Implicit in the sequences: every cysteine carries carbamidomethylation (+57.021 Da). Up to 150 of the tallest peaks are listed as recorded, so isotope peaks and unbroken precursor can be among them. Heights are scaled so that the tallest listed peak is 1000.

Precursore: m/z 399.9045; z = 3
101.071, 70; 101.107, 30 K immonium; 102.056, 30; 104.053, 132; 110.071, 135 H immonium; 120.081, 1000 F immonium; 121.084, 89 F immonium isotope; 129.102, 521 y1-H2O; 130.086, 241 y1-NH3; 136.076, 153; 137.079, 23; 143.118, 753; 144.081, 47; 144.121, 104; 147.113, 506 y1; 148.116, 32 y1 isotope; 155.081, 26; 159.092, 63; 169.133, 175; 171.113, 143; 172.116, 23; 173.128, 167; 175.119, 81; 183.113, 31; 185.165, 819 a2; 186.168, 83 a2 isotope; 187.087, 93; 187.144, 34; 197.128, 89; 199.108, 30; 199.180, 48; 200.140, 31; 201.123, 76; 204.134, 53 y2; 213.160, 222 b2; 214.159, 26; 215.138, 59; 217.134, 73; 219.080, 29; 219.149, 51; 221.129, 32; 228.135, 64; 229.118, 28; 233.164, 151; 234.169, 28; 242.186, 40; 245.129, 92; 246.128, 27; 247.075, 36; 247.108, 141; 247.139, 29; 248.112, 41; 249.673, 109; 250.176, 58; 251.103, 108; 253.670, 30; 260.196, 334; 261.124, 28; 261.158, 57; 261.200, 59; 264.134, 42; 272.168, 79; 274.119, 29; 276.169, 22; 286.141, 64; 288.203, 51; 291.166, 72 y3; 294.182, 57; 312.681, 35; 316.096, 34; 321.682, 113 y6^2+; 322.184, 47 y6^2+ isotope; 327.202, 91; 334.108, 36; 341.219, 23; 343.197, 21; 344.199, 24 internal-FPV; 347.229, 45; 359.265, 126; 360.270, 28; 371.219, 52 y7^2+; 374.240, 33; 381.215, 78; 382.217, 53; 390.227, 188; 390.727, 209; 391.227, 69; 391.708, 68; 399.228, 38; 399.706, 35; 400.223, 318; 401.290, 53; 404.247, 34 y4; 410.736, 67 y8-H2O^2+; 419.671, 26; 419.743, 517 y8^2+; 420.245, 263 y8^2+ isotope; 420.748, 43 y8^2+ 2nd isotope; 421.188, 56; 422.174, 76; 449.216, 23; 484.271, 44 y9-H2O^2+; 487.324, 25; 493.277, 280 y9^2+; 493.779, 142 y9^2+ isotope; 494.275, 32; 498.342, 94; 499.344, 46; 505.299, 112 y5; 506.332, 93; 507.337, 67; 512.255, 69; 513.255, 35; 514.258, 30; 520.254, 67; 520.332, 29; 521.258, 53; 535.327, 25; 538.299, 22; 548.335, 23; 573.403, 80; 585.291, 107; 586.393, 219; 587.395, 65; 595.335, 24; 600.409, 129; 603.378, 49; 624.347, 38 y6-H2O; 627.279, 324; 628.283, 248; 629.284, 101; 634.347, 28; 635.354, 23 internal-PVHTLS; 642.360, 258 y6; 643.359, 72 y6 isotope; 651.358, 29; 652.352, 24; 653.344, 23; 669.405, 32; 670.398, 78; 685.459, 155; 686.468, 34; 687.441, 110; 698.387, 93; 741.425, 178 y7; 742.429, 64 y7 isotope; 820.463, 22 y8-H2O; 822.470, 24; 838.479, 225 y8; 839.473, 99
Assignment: VIFPVHTLSGK
Confidence in the match: 0.99
Monoisotopic mass: 1196.6917 Da | Precursor mass error: -0.1 ppm | Measured neutral mass: 1196.692 Da | Stretches of unproven order: V1-I2
Likely interfering peptide: GLDMSFK/2 at m/z 399.20, with b2 171.113; b3 286.141; y2 294.182; y3 381.215; y4 512.255; y5 627.279

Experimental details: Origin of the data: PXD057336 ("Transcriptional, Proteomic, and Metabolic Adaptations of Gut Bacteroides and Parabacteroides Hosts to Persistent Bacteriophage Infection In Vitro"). The digesting enzyme was trypsin. Measured on Orbitrap Exploris 480 (HCD).